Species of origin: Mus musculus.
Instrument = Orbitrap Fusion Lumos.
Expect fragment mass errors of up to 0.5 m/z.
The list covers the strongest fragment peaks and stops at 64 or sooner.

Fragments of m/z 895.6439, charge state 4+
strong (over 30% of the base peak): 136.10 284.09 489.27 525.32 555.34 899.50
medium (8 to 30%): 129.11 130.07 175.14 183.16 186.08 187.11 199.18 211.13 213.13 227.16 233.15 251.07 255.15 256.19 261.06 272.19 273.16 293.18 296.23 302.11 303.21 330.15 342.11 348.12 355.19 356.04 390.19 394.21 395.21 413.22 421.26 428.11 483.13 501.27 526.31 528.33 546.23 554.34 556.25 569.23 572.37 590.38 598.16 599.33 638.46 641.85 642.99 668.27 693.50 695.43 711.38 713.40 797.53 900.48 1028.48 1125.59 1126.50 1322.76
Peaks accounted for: none
Best candidate: unassigned
Measured neutral mass: 3578.546 Da